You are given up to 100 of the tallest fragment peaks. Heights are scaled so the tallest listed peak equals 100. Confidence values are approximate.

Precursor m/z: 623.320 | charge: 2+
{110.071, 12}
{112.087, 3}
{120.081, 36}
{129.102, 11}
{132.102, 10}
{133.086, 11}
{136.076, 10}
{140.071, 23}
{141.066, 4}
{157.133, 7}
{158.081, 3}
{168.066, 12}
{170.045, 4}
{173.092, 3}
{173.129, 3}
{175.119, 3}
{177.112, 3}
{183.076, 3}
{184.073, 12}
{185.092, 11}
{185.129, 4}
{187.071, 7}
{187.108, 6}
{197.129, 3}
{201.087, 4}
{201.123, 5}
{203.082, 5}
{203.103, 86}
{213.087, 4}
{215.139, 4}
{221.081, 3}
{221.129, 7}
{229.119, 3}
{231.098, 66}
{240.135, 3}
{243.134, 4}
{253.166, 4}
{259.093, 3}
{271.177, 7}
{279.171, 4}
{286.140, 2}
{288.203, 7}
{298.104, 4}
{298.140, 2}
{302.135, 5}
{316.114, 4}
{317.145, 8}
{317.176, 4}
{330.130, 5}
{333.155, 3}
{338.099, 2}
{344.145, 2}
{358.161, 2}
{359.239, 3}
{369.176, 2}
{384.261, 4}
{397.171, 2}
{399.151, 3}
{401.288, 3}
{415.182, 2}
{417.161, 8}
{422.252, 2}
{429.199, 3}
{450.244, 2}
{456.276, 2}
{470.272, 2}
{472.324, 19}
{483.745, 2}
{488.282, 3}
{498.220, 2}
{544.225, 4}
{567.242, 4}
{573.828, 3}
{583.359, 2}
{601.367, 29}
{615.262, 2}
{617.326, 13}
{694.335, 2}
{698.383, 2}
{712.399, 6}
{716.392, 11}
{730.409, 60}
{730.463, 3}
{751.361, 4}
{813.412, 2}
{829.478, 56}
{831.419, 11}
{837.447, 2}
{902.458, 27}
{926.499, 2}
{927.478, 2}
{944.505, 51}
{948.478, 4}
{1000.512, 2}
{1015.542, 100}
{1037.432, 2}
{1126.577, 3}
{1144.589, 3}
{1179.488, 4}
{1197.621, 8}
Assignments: y1 +L (132.102), y2 +R (288.203), y3 +L (401.288), y4 +A (472.324), y5 +E (601.367), y6 +E (730.409), y7 +V (829.478), y8 +D (944.505), y9 +A (1015.542), y10 +E (1144.589), b2 +TE (231.098), b3 +A (302.135), b4 +D (417.161), y2-17 (271.177), y3-17 (384.261), y5-18 (583.359), y6-18 (712.399), y8-18 (926.499), y8-17 (927.478), y10-18 (1126.577), b2-18 (213.087), b4-18 (399.151), b5-18 (498.220), a2 (203.103), internal AL-28 (157.133), internal EA-28 (173.092), internal EA-18 (183.076), internal AL (185.129), internal AD (187.071), internal EA (201.087), internal VE-28 (201.123), internal VE (229.119), internal EE (259.093), internal ADV (286.140), internal EAD-18 (298.104), internal EAD (316.114), internal EEA (330.130), internal DVE (344.145), internal VEE (358.161), internal EADV (415.182), internal VEEA (429.199), internal EALR (470.272), Imm-R-17 (112.087)
Peptide: TEADVEEALRL - very high
Monoisotopic mass: 1244.6248 Da
Explained intensity: 63%
Backbone bonds with an ion: 10 of 10
From protein: DNA replication licensing factor MCM5 (MCM5, P33992)
Neutral mass: 1244.625 Da

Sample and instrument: Taxon: Homo sapiens. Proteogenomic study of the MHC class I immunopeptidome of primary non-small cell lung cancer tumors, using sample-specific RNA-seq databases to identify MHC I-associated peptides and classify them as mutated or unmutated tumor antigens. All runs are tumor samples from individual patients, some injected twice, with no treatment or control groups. Experimental condition: material: lung tumor tissue; clinical group: non-small cell lung carcinoma; extract: MHC class I immunoprecipitation (W6/32), eluted peptides. Peptides analyzed as is, no protease digest. Instrument used: orbitrap.